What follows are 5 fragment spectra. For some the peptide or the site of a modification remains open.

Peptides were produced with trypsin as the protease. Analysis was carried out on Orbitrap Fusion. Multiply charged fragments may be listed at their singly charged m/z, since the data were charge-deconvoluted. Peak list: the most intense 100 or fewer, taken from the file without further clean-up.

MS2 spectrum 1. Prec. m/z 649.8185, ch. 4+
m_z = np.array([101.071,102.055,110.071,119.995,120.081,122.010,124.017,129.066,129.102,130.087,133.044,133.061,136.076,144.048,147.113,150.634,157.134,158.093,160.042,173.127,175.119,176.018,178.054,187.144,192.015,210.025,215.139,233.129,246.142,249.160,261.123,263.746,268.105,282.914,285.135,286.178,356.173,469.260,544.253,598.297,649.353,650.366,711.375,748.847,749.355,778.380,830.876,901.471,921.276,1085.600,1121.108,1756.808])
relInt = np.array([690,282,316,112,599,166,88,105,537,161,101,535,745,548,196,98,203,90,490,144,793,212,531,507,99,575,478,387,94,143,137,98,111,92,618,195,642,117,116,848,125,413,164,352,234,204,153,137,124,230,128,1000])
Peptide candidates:
1) FHAIELQPYSEEETRDYLAQR selected as M+1 (0.90)
Bond coverage: 8 of 20 | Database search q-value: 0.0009
Matched peaks:
- 175.119: y1
- 748.847: y12^2
- 1756.808: y14
- 285.135: b2
- 356.173: b3
- 469.260: b4
- 598.297: b5
- 711.375: b6
- 158.093: y1-NH3
- 233.129: int. PY-CO
- 261.123: int. PY
- 101.071: immonium Q
- 102.055: immonium E
- 110.071: immonium H
- 120.081: immonium F
- 136.076: immonium Y
- 749.355: y12^2 iso1

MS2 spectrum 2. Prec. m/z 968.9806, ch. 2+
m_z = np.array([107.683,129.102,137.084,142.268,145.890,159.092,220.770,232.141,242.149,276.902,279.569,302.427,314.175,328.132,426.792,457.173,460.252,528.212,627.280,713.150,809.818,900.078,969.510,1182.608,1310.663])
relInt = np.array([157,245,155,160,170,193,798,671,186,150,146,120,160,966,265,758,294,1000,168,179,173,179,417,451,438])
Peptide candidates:
1) C(pyrocam)ALEAVQGGVTSAHIIDGR (0.40)
Matched peaks:
- 232.141: y2
- 460.252: y4
- 1182.608: y12
- 1310.663: y13
- 328.132: b3
- 457.173: b4
- 528.212: b5
- 627.280: b6

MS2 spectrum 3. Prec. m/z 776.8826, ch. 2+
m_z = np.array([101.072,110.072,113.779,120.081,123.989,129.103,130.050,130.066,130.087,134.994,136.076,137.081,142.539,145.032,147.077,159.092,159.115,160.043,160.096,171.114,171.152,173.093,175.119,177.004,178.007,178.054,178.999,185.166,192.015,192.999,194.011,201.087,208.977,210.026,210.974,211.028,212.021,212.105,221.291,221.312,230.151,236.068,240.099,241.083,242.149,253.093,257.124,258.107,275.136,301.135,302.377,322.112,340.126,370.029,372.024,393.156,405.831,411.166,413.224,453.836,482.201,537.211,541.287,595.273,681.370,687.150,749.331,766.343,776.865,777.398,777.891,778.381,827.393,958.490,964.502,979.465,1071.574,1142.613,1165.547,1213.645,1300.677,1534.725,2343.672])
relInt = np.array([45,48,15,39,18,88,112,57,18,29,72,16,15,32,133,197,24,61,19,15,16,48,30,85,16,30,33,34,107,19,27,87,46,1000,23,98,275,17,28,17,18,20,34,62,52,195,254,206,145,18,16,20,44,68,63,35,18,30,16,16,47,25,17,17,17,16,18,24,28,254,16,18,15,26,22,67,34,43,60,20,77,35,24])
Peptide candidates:
1) DHSAALNDLAQELR (0.75)
Matched peaks:
- 175.119: y1
- 958.490: y8
- 1071.574: y9
- 1142.613: y10
- 1213.645: y11
- 1300.677: y12
- 253.093: b2
- 340.126: b3
- 411.166: b4
- 482.201: b5
- 595.273: b6
- 322.112: b3-H2O
- 393.156: b4-H2O
- 101.072: immonium Q
- 110.072: immonium H

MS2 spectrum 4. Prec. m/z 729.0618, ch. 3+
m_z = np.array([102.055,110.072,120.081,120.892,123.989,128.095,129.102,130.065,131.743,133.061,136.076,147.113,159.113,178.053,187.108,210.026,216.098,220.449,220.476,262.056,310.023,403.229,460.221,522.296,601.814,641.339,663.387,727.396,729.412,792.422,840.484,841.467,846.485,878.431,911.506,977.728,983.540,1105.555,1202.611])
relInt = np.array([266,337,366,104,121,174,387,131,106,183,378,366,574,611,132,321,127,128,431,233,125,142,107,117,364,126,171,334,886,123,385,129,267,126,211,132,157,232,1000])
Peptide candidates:
1) KVDELAALAAPGDSPNLALYR selected as M+1 (0.90)
Bond coverage: 7 of 20 | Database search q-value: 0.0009
Matched peaks:
- 522.296: y4
- 846.485: y7
- 1105.555: y10
- 1202.611: y11
- 601.814: y11^2
- 727.396: b7
- 840.484: b8
- 911.506: b9
- 102.055: immonium E
- 136.076: immonium Y

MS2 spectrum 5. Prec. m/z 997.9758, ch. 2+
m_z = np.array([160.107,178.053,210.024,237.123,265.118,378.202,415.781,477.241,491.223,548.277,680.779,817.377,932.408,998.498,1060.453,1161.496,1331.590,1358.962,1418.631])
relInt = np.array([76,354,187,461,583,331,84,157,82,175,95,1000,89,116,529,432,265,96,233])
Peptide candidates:
1) TYLAQSGLTGADGPDASSAGR (0.90)
Mass error: +1.5 ppm | Bond coverage: 9 of 20 | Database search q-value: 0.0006
Matched peaks:
- 477.241: y5
- 548.277: y6
- 817.377: y9
- 932.408: y10
- 1060.453: y12
- 1161.496: y13
- 1418.631: y16
- 265.118: b2
- 378.202: b3
- 237.123: a2